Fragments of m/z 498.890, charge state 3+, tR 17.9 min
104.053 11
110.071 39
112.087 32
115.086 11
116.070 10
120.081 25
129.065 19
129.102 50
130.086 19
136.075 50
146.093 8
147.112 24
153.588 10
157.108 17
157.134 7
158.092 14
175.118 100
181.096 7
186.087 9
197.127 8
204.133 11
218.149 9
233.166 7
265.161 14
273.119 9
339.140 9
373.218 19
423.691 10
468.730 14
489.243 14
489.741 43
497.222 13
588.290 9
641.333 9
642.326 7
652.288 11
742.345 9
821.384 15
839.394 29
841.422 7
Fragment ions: y1 = 147.112; y2 = 204.133; y6 = 652.288; y8^2 = 423.691; y9^2 = 497.222; b2 = 129.065; y1-18 = 129.102; y1-17 = 130.086; int(GQS) = 273.119; imm(M) = 104.053; imm(H) = 110.071; imm(F) = 120.081
Best match: AGQSSAFGHVDSM[Oxidation]GK (prob. 0.90)
Formula: C61H95N19O23S | Calculated mass: 1493.6569 Da | Explained intensity: 33% | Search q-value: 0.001 | Protein match: PKD/Chitinase domain-containing protein (NITMOv2_3663, A0A0K2GGH1) | Species: Nitrospira moscoviensis | Stretches of unproven order: A1-G2, Q3-A6, G8-H9, V10-M13

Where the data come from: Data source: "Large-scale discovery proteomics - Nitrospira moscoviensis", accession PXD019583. Organism: Nitrospira moscoviensis. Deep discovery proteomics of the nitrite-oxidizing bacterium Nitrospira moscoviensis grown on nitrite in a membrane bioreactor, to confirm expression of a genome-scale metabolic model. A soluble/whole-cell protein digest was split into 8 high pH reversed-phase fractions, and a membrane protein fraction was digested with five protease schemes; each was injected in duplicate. Experimental condition: run type: fraction series; strain: M-1; genome: NZ_CP011801.1; material: cells; medium: NOB mineral salts medium with nitrite; setting: membrane bioreactor, steady state; extract: soluble protein fraction, high pH reversed-phase fractionated; fraction: high pH fraction 3. Enzyme: trypsin. Instrument: Q Exactive.